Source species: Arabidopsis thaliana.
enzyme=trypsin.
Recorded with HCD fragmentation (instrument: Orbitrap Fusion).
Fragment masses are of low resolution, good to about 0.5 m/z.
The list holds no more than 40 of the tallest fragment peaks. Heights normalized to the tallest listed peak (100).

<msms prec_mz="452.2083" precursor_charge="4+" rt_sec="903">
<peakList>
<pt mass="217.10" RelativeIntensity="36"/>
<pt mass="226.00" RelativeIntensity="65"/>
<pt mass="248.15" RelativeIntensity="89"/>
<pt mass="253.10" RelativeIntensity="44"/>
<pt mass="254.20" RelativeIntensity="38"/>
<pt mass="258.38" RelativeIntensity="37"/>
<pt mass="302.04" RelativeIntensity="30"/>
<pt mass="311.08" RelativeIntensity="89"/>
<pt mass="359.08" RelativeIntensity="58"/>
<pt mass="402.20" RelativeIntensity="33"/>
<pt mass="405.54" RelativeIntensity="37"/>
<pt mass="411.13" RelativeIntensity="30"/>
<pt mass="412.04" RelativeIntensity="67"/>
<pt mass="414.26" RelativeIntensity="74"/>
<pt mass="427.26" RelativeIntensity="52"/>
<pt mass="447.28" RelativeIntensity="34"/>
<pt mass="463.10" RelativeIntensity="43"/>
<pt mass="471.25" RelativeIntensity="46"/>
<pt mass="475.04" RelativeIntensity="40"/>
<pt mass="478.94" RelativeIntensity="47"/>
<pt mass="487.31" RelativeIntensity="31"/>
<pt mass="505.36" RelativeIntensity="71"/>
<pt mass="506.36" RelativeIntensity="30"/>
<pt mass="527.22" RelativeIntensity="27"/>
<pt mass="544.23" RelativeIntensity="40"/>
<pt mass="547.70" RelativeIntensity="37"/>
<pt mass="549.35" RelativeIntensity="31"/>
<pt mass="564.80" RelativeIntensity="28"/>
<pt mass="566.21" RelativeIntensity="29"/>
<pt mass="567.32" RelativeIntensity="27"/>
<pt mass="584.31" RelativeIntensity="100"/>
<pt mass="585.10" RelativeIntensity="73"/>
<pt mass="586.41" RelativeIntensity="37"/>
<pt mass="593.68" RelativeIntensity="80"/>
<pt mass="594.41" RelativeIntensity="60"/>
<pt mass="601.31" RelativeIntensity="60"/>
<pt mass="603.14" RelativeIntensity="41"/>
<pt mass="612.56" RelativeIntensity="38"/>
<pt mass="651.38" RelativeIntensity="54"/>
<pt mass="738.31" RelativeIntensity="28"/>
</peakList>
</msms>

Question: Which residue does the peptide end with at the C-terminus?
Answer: Lysine, i.e. K.

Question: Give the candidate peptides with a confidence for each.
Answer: RPGTGDKDEDDDKETK
Conf.: firm, 99%
Also possible: none found

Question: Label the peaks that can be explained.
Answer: b6 at 584.31, y2 at 248.15, b11^2 at 593.68, b8^2 at 414.26, y4 at 505.36, b12^2 at 651.38, b9^2 at 478.94, y9^2 at 547.70, y4 13C at 506.36, b6-H2O at 566.21, b10-H2O^2 at 527.22

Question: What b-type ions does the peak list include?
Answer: b6, b8, b9, b11 and b12.

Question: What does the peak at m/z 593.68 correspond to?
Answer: The peak at m/z 593.68 belongs to b11^2, i.e. the first 11 residues (RPGTGDKDEDD), charge 2+.